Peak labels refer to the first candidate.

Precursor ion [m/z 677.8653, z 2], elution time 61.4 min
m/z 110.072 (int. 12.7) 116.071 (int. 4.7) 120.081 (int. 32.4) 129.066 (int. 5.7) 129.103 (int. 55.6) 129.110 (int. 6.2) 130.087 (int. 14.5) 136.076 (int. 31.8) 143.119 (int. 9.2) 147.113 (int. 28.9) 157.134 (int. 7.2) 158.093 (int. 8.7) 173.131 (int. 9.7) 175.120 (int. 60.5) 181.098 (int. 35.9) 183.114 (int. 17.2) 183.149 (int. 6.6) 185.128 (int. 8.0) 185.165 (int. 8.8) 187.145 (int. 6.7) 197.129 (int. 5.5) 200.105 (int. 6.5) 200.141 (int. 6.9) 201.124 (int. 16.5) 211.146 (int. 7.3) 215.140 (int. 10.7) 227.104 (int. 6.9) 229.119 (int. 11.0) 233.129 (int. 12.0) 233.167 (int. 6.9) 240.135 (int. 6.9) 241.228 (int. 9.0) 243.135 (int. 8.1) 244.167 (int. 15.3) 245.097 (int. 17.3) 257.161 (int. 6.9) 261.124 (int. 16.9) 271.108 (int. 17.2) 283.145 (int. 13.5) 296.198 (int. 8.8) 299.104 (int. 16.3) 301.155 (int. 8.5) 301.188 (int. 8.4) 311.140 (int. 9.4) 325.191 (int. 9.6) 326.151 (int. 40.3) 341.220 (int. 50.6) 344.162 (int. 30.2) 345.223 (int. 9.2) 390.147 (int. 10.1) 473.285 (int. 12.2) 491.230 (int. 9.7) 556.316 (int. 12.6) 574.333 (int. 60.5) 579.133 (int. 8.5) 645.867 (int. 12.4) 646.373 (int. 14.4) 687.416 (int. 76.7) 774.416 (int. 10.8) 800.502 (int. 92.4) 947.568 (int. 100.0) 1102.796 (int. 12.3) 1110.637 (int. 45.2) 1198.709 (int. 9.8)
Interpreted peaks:
ion	m/z
y1	175.12
y3	345.22
y4	473.29
y5	574.33
y6	687.42
y7	800.50
y8	947.57
y9	1110.64
b2	245.10
y1-17	158.09
y2-17	257.16
b2-64	181.10
b3-64	344.16
b3-18	390.15
b4-64	491.23
prec-64^2	645.87
int. LT-28	187.15
int. LT-18	197.13
int. QA	200.11
int. LT	215.14
int. PY-28	233.13
int. PY	261.12
int. YF-28	283.15
int. TQA	301.16
int. YF	311.14
immonium F	120.08
immonium Y	136.08
prec-64^2 iso1	646.37
Interpretation: M(ox)PYFLLTQAVR, very high
Modified residues: oxidation on M1 | Chemical formula: C63H99N15O16S | Precursor mass error: +3.4 ppm | Species: Homo sapiens | Measured neutral mass: 1353.716 Da | Stretches of unproven order: M1-P2, A9-V10

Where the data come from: In terms of species, the sample is from Homo sapiens. MS/MS fragmentation: HCD.